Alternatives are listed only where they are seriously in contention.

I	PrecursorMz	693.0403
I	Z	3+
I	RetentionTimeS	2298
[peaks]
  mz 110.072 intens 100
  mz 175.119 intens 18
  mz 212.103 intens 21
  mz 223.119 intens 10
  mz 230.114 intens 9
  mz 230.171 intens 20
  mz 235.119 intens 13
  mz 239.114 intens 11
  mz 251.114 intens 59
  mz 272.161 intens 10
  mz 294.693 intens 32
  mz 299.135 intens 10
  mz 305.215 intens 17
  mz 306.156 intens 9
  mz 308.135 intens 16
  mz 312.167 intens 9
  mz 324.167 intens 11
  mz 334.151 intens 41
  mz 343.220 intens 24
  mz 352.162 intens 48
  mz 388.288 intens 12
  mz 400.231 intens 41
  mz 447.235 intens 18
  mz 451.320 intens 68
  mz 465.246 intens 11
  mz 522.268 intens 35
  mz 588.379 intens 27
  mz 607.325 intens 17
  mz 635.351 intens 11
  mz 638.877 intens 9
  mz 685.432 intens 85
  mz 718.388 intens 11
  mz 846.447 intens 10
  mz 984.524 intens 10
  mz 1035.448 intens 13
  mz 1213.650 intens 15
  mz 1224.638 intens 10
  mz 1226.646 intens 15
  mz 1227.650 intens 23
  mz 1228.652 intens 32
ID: [+42.0106]-AHTLGLTQPNSTEPHK[+304.2071]
Estimated probability: 0.99
Elemental formula: C84[13C]7H146N24[15N]2O29; Theoretical neutral mass: 2076.0925 Da; Share of listed intensity explained: 75%; Order not shown by the fragments: A1-H2, T7-Q8, P9-E13
Peak annotations:
110.072  imm H
212.103  int. PN
223.119  a2
230.114  int. TQ
235.119  int. PH
239.114  int. HT
251.114  b2
272.161  int. TLG
294.693  y2²⁺
299.135  int. PNS
305.215  intact tag
324.167  a3
334.151  b3-H2O
343.220  y3²⁺
352.162  b3
447.235  b4-H2O
451.320  y1
465.246  b4
522.268  b5
588.379  y2
607.325  y8²⁺
635.351  b6
685.432  y3
718.388  b7-H2O
846.447  b8-H2O
1213.650  y8

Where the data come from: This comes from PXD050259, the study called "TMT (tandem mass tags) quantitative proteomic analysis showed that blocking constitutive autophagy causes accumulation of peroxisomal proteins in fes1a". Biological source: Arabidopsis thaliana. Experimental condition: material: seedlings; medium: MS solid medium. Digest: trypsin. The peptide ions were fragmented by HCD; the mass spectrometer was Q Exactive HF.